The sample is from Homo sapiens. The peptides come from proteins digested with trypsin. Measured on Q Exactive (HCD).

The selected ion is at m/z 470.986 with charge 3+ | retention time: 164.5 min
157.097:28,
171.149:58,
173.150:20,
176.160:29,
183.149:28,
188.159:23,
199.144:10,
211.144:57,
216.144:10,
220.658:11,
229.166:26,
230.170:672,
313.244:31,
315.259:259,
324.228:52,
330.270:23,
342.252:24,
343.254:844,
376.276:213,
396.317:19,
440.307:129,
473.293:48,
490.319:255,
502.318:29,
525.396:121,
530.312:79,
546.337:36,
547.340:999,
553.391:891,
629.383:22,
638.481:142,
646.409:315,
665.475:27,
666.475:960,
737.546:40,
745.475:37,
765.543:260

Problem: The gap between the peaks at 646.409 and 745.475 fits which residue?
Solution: Taking the difference yields 99.066, in agreement with valine (V), residue mass 99.068.

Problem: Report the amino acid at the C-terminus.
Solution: That is lysine (K).

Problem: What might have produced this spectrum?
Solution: {"(+229.16)-IPLLVVGNK(+229.16)": "99%"}

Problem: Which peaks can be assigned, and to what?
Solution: 157.10 -> internal VG, 171.15 -> internal VV-CO, 183.15 -> internal PL-CO, 199.14 -> internal VV, 211.14 -> internal PL, 230.17 -> intact tag, 315.26 -> a1, 324.23 -> internal PLL, 343.25 -> b1, 376.28 -> y1, 440.31 -> b2, 473.29 -> y2-NH3, 490.32 -> y2, 525.40 -> a3, 530.31 -> y3-NH3, 547.34 -> y3, 553.39 -> b3, 629.38 -> y4-NH3, 638.48 -> a4, 646.41 -> y4, 666.48 -> b4, 737.55 -> a5, 745.48 -> y5, 765.54 -> b5

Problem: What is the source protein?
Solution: Ras-related protein Ral-B (RALB, P11234), residues 121 to 129.

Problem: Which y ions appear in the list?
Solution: y1, y2, y3, y4 and y5.

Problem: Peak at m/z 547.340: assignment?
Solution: The peak at m/z 547.340 is y3: the last 3 residues (GNK), charge 1+.